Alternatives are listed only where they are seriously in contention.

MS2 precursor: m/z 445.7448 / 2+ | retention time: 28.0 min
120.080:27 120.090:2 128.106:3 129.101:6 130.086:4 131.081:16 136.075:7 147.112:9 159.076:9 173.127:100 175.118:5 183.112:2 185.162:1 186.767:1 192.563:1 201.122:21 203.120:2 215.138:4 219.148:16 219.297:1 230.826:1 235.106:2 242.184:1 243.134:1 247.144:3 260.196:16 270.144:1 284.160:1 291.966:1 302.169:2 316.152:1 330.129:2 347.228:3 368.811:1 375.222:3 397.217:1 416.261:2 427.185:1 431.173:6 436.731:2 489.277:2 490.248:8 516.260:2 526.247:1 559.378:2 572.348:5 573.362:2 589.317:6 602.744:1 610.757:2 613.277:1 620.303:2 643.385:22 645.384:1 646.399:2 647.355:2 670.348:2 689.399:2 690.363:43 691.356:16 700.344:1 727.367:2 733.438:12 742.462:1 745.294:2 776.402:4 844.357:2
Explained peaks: 129.101: y1-H2O | 130.086: y1-NH3 | 147.112: y1 | 173.127: a2 | 183.112: b2-H2O | 201.122: b2 | 215.138: internal IT | 242.184: y2-H2O | 260.196: y2 | 284.160: b3-H2O | 302.169: b3 | 330.129: internal VDD | 375.222: y3 | 431.173: internal TVDD | 490.248: y4 | 516.260: b5 | 589.317: y5 | 613.277: b6-H2O | 690.363: y6
Peptide: SITVDDLK
Estimated probability: 99%
Theoretical neutral mass: 889.4757 Da; Explained intensity: 54%; Backbone bonds with an ion: 6 of 7; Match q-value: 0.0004; Protein: Monensin-resistant homolog 2 (mon-2, Q19338); Location: 1232-1239

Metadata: The sample originates from Caenorhabditis elegans. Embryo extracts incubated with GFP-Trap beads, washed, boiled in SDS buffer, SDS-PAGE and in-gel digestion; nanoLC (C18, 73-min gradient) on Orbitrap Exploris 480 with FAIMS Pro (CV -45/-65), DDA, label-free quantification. Experimental condition: material: embryos; treatment: heat stress (26 °C); extract: GFP-Trap immunoprecipitation. Enzyme used for proteolysis: trypsin. For these measurements the instrument was Orbitrap Exploris 480 and fragmentation was done by HCD.